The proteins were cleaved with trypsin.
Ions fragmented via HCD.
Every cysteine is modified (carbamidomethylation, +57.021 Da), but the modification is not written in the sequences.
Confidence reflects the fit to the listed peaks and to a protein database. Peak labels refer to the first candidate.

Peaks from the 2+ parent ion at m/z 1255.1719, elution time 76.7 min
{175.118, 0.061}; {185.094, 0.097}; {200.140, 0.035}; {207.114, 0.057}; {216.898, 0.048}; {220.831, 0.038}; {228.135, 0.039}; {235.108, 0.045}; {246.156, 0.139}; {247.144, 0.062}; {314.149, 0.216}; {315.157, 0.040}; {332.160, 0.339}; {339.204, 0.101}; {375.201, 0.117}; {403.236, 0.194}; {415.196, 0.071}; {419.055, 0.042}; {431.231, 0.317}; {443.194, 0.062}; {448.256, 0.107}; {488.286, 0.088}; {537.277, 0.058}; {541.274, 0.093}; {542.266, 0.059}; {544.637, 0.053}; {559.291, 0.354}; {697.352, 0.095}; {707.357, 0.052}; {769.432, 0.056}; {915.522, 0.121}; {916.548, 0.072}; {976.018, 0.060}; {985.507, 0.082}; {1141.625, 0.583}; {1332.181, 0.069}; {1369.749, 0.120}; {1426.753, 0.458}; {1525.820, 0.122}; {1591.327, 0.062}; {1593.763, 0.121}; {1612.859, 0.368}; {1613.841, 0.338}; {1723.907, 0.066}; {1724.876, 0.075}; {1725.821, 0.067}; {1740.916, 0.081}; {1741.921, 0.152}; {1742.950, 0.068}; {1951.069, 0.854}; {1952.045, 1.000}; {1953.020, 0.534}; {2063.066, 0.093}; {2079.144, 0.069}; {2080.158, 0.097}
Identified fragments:
| m/z | ion |
|---|---|
| 175.118 | y1 |
| 246.156 | y2 |
| 375.201 | y3 |
| 488.286 | y4 |
| 915.522 | y9 |
| 1141.625 | y11 |
| 1369.749 | y13 |
| 1426.753 | y14 |
| 1525.820 | y15 |
| 1612.859 | y16 |
| 1740.916 | y17 |
| 1951.069 | y19 |
| 976.018 | y19^2+ |
| 2079.144 | y20 |
| 185.094 | b2 |
| 332.160 | b3 |
| 431.231 | b4 |
| 559.291 | b5 |
| 769.432 | b7 |
| 1723.907 | y17-NH3 |
| 314.149 | b3-H2O |
| 541.274 | b5-H2O |
| 542.266 | b5-NH3 |
| 403.236 | a4 |
| 200.140 | VQ-CO internal |
| 207.114 | SF-CO internal |
| 228.135 | VQ internal |
| 235.108 | SF internal |
| 247.144 | FV internal |
| 339.204 | QPL internal |
| 1741.921 | y17 isotope |
| 2080.158 | y20 isotope |
Potential peptides:
* PSFVQPLQSVGDLPEGSVALLEAR | 99%
Monoisotopic mass: 2508.3224 Da
Error: +2.7 ppm
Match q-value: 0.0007